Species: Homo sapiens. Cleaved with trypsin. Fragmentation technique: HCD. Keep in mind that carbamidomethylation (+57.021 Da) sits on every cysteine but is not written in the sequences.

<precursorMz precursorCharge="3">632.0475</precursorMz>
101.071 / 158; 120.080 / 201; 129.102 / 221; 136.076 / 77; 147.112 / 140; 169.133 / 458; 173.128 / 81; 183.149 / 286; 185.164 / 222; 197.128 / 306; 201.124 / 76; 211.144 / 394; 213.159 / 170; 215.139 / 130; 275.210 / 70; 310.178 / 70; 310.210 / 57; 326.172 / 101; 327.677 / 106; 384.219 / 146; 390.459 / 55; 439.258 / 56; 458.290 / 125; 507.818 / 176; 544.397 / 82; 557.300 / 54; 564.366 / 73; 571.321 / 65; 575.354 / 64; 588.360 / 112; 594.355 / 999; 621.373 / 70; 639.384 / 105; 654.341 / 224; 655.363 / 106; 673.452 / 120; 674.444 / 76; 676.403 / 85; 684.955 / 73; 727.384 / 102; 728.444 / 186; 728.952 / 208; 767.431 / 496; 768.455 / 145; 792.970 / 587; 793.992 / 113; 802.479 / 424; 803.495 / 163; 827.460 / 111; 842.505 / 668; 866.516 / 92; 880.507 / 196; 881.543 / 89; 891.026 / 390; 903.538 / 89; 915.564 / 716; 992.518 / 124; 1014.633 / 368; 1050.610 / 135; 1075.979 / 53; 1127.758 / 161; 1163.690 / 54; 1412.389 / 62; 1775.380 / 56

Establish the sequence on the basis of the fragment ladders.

Precursor: m/z 632.0475; charge: 3+; neutral mass: 1893.121 Da.

The y ladder begins at 19.018 (water plus a proton) and is read from the C-terminus:
y1 147.112: +128.094 = K
y2 275.210: +128.098 = K
y4 544.397: +269.187 = a gap that fits L/I + R (order open)
y6 802.479: +258.082 = tentatively E + E
y7 915.564: +113.085 = L/I
y8 1014.633: +99.069 = V
Gap from the last y ion to MH+: 879.49 = a gap, left open

The b ladder begins at 1.007 (a proton) and is read from the N-terminus:
b2 211.144: +210.137 = a gap that fits L/I + P (order open)
b3 310.210: +99.066 = V
b4 439.258: +129.048 = E
b6 639.384: +200.126 = a gap that fits L/I + S, or T + V (order open)
b7 767.431: +128.047 = Q
b8 880.507: +113.076 = L/I

Putting the steps together: {210.137}VE{200.126}QLVL{258.082}{269.187}KK. This is not a full sequence. Leu and Ile weigh the same, so both are written L.

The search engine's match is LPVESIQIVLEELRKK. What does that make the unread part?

210.137 = LP (calculated 210.137)
200.126 = SI (calculated 200.116)
258.082 = EE (calculated 258.085)
269.187 = LR (calculated 269.185)
Its calculated mass is 1893.130 Da, and the precursor gives 1893.121.

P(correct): 99%
Annotated peaks:
ion	m/z
y1	147.112
y2	275.210
y4	544.397
y6	802.479
y7	915.564
y7^2	458.290
y8	1014.633
y8^2	507.818
y9^2	564.366
y12^2	728.444
y13^2	792.970
y14^2	842.505
y15^2	891.026
y15^3	594.355
b2	211.144
b3	310.210
b4	439.258
b6	639.384
b7	767.431
b8	880.507
y1-18	129.102
b6-18	621.373
a2	183.149
int. PV-28	169.133
int. SI-28	173.128
int. IV-28	185.164
int. PV	197.128
int. SI	201.124
int. IV	213.159
int. PVE	326.172
Q immonium	101.071
y12^2 iso1	728.952